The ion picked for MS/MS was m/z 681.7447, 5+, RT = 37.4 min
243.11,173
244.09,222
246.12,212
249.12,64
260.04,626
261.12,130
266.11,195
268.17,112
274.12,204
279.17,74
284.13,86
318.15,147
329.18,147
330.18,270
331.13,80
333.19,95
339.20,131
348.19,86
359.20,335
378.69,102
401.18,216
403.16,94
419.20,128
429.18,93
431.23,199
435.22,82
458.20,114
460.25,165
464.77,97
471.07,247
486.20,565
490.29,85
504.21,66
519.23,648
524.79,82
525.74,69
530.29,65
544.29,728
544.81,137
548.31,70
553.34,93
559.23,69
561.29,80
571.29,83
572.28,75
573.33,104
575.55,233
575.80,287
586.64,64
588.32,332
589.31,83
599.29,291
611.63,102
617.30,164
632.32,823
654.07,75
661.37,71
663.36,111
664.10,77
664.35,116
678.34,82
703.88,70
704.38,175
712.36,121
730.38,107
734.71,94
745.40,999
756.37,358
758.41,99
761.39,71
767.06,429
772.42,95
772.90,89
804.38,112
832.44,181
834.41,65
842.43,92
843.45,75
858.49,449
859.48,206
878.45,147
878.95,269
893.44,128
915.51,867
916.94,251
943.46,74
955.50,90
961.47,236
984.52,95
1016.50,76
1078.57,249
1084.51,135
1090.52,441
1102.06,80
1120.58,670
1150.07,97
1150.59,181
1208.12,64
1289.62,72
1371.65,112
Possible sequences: {"VTFSLLDQSDPGLAKPQHVTETFHPDPNWK": "firm"}
PTMs: none
Theoretical neutral mass: 3403.6837 Da
Precursor error: +1.0 ppm
Share of listed intensity explained: 19%
Bonds covered: 15 of 29
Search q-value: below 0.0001
Protein match: TNF receptor-associated factor 4 (TRAF4, Q9BUZ4)
Residues: 386-415
Precursor neutral mass: 3403.687 Da
Stretches of unproven order: V1-F3, L6-Q8, S9-D10, G12-L13, A14-K15, P16-Q17, H18-V19, E21-F23, P25-D26, P27-N28, W29-K30
Peak annotations: {"b3-H2O": 330.18, "y2": 333.19, "b3": 348.19, "y6 2+": 378.69, "b4": 435.22, "b5-H2O": 530.29, "y4": 544.29, "b5": 548.31, "y15 3+": 611.63, "precursor-NH3 5+": 678.34, "b20 3+": 712.36, "y19 3+": 734.71, "y6": 756.37, "b7-H2O": 758.41, "y20 3+": 767.06, "y13 2+": 804.38, "y22 3+": 834.41, "y7": 893.44, "y15 2+": 916.94, "y17 2+": 1016.50, "y20 2+": 1150.07, "y11": 1371.65}

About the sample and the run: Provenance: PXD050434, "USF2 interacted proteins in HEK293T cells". The analysed material came from Homo sapiens. Recorded for this sample: strain: HEK293T; material: cells; genotype: overexpression of GFP-USF2; treatment: GFP-Trap pull-down (bait GFP-USF2); extract: GFP-Trap eluate. Proteolytic enzyme: trypsin. How were the spectra acquired? On Orbitrap Exploris 240, using HCD.